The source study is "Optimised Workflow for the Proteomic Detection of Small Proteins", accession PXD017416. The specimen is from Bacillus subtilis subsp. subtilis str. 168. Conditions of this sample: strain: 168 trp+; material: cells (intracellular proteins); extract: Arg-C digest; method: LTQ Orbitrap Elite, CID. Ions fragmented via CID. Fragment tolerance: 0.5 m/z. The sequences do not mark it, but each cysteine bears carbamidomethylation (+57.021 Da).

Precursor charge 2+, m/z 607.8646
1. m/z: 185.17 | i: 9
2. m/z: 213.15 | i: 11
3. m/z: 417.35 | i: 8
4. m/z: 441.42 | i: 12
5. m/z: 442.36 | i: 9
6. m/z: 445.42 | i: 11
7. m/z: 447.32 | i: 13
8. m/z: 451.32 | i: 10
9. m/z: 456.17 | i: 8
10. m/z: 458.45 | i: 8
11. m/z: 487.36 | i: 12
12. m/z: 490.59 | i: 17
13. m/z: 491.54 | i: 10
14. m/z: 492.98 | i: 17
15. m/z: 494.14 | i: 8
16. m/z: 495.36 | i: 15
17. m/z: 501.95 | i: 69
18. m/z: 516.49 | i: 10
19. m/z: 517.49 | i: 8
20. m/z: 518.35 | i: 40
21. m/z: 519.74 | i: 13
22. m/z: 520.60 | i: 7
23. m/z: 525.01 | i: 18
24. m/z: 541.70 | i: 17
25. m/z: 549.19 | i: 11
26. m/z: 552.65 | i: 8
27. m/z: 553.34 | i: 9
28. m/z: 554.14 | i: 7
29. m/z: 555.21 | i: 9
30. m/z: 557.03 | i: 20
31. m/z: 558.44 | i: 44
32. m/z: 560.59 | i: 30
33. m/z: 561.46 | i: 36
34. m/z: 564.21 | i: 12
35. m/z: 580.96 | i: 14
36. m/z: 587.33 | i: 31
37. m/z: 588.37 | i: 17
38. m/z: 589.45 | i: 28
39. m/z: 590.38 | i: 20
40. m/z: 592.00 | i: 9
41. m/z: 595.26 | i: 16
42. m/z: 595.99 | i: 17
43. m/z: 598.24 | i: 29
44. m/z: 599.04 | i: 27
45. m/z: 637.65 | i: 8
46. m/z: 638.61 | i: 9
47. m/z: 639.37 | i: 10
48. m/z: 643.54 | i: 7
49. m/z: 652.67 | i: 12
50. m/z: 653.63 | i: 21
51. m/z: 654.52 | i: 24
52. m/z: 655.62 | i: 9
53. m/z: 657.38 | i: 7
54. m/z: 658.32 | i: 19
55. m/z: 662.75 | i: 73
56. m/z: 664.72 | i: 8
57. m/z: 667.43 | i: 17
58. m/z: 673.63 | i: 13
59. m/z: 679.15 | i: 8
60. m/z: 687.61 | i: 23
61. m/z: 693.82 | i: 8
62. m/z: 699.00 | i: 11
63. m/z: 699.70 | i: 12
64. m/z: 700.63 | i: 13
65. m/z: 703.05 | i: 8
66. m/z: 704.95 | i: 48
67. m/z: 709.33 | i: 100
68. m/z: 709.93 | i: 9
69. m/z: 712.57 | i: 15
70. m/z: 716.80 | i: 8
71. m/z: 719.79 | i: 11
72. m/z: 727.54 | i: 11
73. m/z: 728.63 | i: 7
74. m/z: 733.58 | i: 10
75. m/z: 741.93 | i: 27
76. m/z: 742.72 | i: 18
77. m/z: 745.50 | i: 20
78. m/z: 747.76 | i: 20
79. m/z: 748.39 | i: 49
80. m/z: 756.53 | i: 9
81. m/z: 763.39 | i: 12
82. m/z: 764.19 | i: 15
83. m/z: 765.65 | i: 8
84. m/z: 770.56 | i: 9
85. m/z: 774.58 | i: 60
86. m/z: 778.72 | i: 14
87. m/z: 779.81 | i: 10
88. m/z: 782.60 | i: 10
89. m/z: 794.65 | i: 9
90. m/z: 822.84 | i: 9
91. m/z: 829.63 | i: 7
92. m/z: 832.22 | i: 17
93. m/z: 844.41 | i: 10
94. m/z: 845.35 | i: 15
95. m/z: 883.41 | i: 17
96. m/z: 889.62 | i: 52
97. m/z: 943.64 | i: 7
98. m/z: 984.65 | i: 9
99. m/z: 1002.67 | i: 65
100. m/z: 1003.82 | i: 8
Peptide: VLIDTDLLKGK
Estimated confidence: 99%
Mods: none
Elemental formula: C55H99N13O17
Theoretical neutral mass: 1213.7282 Da
Mass error: -11.1 ppm
Matched intensity: 21%
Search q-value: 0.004
Protein: Putative cysteine protease YraA (yraA, O06006)
Position in protein: 108-118
Species: Bacillus subtilis
Neutral mass: 1213.715 Da
Specificity: one end was not made by the enzyme
Order not fixed by the main ion series: V1-L2, L8-K11
Peaks accounted for:
445.42  y4
558.44  y5
673.63  y6
774.58  y7
889.62  y8
1002.67  y9
501.95  y9^2
213.15  b2
441.42  b4
657.38  b6
770.56  b7
639.37  b6-H2O
185.17  a2
1003.82  y9 isotope